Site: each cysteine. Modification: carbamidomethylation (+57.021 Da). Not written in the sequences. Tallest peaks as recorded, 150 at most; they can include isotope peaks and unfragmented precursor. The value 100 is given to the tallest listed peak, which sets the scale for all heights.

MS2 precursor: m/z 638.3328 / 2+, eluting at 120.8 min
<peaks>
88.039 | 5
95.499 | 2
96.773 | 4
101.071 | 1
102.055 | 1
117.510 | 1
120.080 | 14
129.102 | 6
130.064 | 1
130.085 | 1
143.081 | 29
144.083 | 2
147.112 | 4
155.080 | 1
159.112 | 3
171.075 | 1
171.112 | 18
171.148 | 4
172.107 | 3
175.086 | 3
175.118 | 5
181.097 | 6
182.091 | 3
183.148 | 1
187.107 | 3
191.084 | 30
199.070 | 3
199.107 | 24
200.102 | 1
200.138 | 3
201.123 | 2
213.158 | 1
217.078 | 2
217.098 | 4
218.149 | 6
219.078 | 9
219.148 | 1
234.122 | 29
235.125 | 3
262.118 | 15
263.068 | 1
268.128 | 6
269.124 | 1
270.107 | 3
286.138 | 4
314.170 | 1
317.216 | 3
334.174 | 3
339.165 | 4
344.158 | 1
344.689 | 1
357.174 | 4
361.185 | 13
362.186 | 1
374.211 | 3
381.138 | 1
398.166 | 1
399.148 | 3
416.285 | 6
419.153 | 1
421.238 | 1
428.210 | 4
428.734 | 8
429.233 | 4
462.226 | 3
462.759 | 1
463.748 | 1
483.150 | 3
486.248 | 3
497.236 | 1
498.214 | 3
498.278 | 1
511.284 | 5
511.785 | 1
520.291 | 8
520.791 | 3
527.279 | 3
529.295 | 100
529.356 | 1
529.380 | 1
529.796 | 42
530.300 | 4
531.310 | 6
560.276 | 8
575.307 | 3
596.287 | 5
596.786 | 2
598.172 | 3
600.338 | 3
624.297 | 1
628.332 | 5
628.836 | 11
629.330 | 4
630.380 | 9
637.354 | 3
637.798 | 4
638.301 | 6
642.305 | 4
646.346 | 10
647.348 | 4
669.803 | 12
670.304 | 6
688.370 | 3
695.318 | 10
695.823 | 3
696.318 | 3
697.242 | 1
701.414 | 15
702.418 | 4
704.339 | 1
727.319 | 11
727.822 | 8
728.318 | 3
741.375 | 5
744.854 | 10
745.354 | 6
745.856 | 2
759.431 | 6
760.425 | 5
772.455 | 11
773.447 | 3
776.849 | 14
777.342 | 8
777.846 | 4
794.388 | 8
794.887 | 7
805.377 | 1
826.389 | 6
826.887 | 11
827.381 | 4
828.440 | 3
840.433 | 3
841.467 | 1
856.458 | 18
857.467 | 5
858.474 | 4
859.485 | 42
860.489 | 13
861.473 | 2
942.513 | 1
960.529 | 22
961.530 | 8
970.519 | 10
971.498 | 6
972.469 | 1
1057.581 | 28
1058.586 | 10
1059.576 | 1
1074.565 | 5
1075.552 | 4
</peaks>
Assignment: SMPTSAAVDVVAK - secure, 99%
Monoisotopic mass: 1274.6540 Da
Mass error: -2.3 ppm
Explained intensity: 43%
Backbone bonds with an ion: 11 of 12
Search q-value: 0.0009
Residues whose order the peaks leave open: S1-M2
Identified fragments:
- y1, 147.112
- y2, 218.149
- y3, 317.216
- y4, 416.285
- y5, 531.310
- y6, 630.380
- y7, 701.414
- y8, 772.455
- y9, 859.485
- y10, 960.529
- y11, 1057.581
- y11²⁺, 529.295
- b2, 219.078
- y1-H2O, 129.102
- y1-NH3, 130.085
- y2-H2O, 200.138
- y2-NH3, 201.123
- y9-H2O, 841.467
- y9-H2O²⁺, 421.238
- y10-H2O, 942.513
- y11-H2O²⁺, 520.291
- a2, 191.084
- internal PTS-H2O, 268.128
- internal PTS, 286.138
- internal VDV, 314.170
- internal PTSA, 357.174
- internal PTSAA, 428.210
- internal PTSAAV, 527.279
- imm D, 88.039
- y11-H2O²⁺ M+1, 520.791
- y11²⁺ M+1, 529.796
- y11²⁺ M+2, 530.300
- y7 M+1, 702.418
- y9 M+1, 860.489
- y10 M+1, 961.530
- y11 M+1, 1058.586

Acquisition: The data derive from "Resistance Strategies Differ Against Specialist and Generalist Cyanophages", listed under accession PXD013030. Sample conditions: organism: Synechococcus; treatment: cyanophage infection. Proteins were cut into peptides with trypsin. Mass spectrometer: Q Exactive. Fragmentation method: HCD.